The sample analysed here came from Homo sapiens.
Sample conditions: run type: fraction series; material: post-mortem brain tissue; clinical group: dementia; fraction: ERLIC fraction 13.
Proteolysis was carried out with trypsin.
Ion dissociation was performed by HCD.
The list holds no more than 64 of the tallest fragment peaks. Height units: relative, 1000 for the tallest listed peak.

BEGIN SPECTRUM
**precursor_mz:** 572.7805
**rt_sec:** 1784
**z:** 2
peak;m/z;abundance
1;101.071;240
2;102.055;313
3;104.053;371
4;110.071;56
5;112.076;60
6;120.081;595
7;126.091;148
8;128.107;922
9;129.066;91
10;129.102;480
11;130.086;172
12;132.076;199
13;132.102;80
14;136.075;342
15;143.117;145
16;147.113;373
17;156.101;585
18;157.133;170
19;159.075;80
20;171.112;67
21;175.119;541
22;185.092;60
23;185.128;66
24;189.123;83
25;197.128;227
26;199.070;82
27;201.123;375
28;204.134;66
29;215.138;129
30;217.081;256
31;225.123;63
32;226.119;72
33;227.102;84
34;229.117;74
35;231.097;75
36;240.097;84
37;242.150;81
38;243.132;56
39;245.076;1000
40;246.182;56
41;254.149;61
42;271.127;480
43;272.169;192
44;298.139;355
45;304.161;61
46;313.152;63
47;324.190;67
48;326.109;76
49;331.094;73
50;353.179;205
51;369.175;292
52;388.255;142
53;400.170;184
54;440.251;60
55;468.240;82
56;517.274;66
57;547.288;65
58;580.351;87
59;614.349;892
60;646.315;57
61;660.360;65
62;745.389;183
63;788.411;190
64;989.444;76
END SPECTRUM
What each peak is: {"102.055": "E immonium", "104.053": "M immonium", "128.107": "a1", "129.102": "y1-H2O", "130.086": "y1-NH3", "147.113": "y1", "156.101": "b1", "242.150": "int. AAV", "243.132": "a2", "246.182": "y2", "271.127": "b2", "298.139": "int. PEA", "369.175": "int. PEAA", "388.255": "y4", "400.170": "b3", "468.240": "int. PEAAV", "614.349": "y6", "745.389": "y7"}
Call: [+42.0106]-IDEMPEAAVK (0.99)
Modified residues: acetylation on the N-terminus
Formula: C49H81N11O18S
Calculated monoisotopic mass: 1143.5482 Da
Precursor error: -1.5 ppm
Matched intensity: 46%
Bond coverage: 7 of 9
Species: Homo sapiens